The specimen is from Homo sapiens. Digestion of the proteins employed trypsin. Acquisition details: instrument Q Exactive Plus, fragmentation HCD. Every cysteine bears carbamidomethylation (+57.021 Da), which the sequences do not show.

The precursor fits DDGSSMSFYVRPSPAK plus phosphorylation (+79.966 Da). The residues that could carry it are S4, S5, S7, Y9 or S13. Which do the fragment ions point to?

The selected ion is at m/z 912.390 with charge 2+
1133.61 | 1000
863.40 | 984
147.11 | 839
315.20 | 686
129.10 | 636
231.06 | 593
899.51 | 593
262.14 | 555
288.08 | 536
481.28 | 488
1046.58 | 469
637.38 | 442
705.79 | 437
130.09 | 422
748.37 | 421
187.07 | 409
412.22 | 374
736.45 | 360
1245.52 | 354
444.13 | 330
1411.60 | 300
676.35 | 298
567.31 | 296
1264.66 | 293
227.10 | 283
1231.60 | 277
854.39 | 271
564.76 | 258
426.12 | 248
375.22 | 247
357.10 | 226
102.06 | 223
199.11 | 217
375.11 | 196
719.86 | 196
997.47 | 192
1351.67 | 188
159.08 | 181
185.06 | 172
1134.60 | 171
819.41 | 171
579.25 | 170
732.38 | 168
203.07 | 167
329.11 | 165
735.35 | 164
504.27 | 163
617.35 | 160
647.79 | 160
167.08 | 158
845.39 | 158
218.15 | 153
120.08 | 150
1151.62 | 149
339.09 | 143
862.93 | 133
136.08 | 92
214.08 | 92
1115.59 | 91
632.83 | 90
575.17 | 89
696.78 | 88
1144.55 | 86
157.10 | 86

S13 bears the modification, and the peptide is DDGSSMSFYVRPS(ph)PAK. ion(s): y5 at 579.25, y6 at 735.35 and b11 at 1245.52 | fits: S13 | does not fit: Y9. Modification at S13 explains y5 at 579.25, y6 at 735.35 and b11 at 1245.52; modification at S7 does not. On the basis of y5 at 579.25, y6 at 735.35 and b11 at 1245.52, the site that fits is S13, not S5.

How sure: confident, 99%
Identified fragments: 147.11 (y1); 218.15 (y2); 315.20 (y3); 579.25 (y5); 735.35 (y6); 1144.55 (y9); 231.06 (b2); 288.08 (b3); 375.11 (b4); 1245.52 (b11); 129.10 (y1-H2O); 130.09 (y1-NH3); 481.28 (y5-H3PO4); 637.38 (y6-H3PO4); 736.45 (y7-H3PO4); 899.51 (y8-H3PO4); 1046.58 (y9-H3PO4); 1133.61 (y10-H3PO4); 567.31 (y10-H3PO4++); 1264.66 (y11-H3PO4); 632.83 (y11-H3PO4++); 1351.67 (y12-H3PO4); 676.35 (y12-H3PO4++); 719.86 (y13-H3PO4++); 748.37 (y14-H3PO4++); 357.10 (b4-H2O); 444.13 (b5-H2O); 575.17 (b6-H2O); 1411.60 (b13-H3PO4); 203.07 (a2); 863.40 (precursor-H3PO4++); 120.08 (Imm-F); 136.08 (Imm-Y)